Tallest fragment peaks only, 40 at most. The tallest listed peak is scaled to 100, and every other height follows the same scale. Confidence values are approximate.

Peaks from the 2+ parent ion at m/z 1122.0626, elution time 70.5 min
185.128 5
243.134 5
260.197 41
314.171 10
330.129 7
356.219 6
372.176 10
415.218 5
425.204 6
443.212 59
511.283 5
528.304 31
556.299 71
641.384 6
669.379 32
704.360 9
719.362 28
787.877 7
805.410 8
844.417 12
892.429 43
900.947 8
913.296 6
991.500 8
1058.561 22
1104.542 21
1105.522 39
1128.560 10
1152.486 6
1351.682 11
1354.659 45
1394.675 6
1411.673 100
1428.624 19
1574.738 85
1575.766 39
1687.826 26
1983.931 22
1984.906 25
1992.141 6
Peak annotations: b2 at 185.128 | int(EI) at 243.134 | y2 at 260.197 | b3 at 314.171 | int(AEE) at 330.129 | int(EII) at 356.219 | int(EEI) at 372.176 | a4 at 415.218 | b4-H2O at 425.204 | b4 at 443.212 | a5 at 528.304 | b5 at 556.299 | a6 at 641.384 | b6 at 669.379 | y7 at 704.360 | y15 2+ at 787.877 | y8 at 805.410 | y16 2+ at 844.417 | y9 at 892.429 | y17 2+ at 900.947 | y10 at 991.500 | y11 at 1128.560 | b12 at 1351.682 | y13 at 1354.659 | y14 at 1411.673 | y15 at 1574.738 | y16 at 1687.826 | b19 at 1983.931
Match: LAEEIIYGPEHVSTGASNDIK [almost certain]
Calculated mass: 2242.1117 Da
Share of listed intensity explained: 75%
Protein: ATP-dependent zinc metalloprotease FtsH (ftsH, Q8X9L0)
Residues: 474-494

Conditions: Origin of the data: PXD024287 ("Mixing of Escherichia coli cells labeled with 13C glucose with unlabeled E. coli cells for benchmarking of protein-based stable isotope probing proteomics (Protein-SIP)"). Source organism: Escherichia coli. Sample conditions: strain: K-12; material: cell pellet; medium: M9 minimal medium with glucose. Protease for the digest: trypsin. Fragment spectra were generated by HCD and measured on Q Exactive Plus.